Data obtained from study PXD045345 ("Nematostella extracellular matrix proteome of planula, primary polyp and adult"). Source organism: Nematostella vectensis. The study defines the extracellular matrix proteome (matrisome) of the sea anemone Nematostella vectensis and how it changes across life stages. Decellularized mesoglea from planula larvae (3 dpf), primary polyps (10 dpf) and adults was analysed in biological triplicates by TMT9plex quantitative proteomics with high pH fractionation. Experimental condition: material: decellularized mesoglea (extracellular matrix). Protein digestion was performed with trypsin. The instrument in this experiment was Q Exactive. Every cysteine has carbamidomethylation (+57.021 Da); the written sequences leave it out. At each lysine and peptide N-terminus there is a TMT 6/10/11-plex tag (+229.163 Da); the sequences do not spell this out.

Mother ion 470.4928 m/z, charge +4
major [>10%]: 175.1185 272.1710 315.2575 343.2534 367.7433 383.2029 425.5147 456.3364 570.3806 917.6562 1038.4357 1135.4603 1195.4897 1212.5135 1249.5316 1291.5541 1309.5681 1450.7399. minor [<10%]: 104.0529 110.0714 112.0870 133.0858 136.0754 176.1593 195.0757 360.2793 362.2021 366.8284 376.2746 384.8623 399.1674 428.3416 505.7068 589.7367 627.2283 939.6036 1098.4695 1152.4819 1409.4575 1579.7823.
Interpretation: LINPNMMVLGQEPR with a calcium ion in place of two protons (+37.947 Da) (unlocalised)
P(correct): 90%
Not ruled out: none
From protein: 26S proteasome non-ATPase regulatory subunit 14 (NEMVEDRAFT_v1g239961, A7RQF7)
Position in protein: 163-176
Protein's organism: Nematostella vectensis
Precursor neutral mass: 1877.942 Da
Fragment matches: [(343.25, "b1"), (456.34, "b2"), (1309.57, "y11"), (272.17, "y2"), (315.26, "a1"), (570.38, "b3"), (1291.55, "y11-H2O"), (175.12, "y1"), (1212.51, "y10"), (1195.49, "y10-NH3"), (112.09, "Imm-R-NH3"), (1098.47, "y9"), (104.05, "Imm-M"), (428.34, "a2")]